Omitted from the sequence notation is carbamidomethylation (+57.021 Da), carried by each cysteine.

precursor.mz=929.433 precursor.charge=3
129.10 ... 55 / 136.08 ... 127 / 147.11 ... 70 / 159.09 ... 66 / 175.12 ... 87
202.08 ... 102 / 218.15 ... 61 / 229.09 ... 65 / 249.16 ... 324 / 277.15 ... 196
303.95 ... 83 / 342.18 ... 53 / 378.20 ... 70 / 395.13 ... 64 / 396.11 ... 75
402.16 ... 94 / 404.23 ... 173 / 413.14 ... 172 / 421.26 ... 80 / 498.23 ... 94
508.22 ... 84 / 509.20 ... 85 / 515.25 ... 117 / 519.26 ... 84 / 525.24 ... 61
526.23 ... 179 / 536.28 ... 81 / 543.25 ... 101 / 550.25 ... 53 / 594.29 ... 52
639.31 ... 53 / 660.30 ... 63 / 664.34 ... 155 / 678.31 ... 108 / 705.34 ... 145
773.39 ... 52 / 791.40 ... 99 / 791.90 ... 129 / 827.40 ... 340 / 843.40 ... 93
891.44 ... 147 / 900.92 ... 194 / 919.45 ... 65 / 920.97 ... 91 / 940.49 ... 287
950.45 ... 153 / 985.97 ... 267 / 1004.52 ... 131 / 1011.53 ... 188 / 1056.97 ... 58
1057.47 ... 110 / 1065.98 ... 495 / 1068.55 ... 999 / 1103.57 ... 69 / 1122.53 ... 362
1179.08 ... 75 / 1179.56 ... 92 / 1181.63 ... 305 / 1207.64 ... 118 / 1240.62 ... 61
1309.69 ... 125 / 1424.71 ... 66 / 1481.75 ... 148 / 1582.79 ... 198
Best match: SNGGNLLCAVDESNDHVLSVWDWAK
Est. probability: 0.99
Other candidates: n/a
Calculated mass: 2785.2766 Da
Cleavages seen: 15 of 24
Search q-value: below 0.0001
Source protein: Echinoderm microtubule-associated protein-like 2 (Eml2, Q7TNG5)
Ion assignments:
129.10 ... 55 (y1-H2O) / 136.08 ... 127 (n/a) / 147.11 ... 70 (y1) / 159.09 ... 66 (Imm-W) / 175.12 ... 87 (n/a)
202.08 ... 102 (b2) / 218.15 ... 61 (y2) / 229.09 ... 65 (int(NGG)) / 249.16 ... 324 (n/a) / 277.15 ... 196 (n/a)
303.95 ... 83 (n/a) / 342.18 ... 53 (int(GGNL)) / 378.20 ... 70 (n/a) / 395.13 ... 64 (n/a) / 396.11 ... 75 (n/a)
402.16 ... 94 (n/a) / 404.23 ... 173 (y3) / 413.14 ... 172 (b5-NH3) / 421.26 ... 80 (n/a) / 498.23 ... 94 (n/a)
508.22 ... 84 (n/a) / 509.20 ... 85 (n/a) / 515.25 ... 117 (n/a) / 519.26 ... 84 (y4) / 525.24 ... 61 (b6-H2O)
526.23 ... 179 (b6-NH3) / 536.28 ... 81 (n/a) / 543.25 ... 101 (b6) / 550.25 ... 53 (n/a) / 594.29 ... 52 (n/a)
639.31 ... 53 (b7-NH3) / 660.30 ... 63 (n/a) / 664.34 ... 155 (n/a) / 678.31 ... 108 (n/a) / 705.34 ... 145 (y5)
773.39 ... 52 (n/a) / 791.40 ... 99 (n/a) / 791.90 ... 129 (n/a) / 827.40 ... 340 (n/a) / 843.40 ... 93 (y14^2)
891.44 ... 147 (y7) / 900.92 ... 194 (y15^2) / 919.45 ... 65 (n/a) / 920.97 ... 91 (n/a) / 940.49 ... 287 (n/a)
950.45 ... 153 (y16^2) / 985.97 ... 267 (y17^2) / 1004.52 ... 131 (y8) / 1011.53 ... 188 (n/a) / 1056.97 ... 58 (y18-H2O^2)
1057.47 ... 110 (y18-NH3^2) / 1065.98 ... 495 (y18^2) / 1068.55 ... 999 (n/a) / 1103.57 ... 69 (n/a) / 1122.53 ... 362 (y19^2)
1179.08 ... 75 (y20^2) / 1179.56 ... 92 (n/a) / 1181.63 ... 305 (n/a) / 1207.64 ... 118 (n/a) / 1240.62 ... 61 (n/a)
1309.69 ... 125 (n/a) / 1424.71 ... 66 (n/a) / 1481.75 ... 148 (n/a) / 1582.79 ... 198 (n/a)

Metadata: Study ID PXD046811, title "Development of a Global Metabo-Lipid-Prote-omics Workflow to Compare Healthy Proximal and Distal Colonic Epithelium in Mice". The sample originates from Mus musculus. Conditions of this sample: genotype: wild type; health: healthy. Digest: trypsin. The spectra come from Q Exactive HF-X, and fragmentation was by HCD.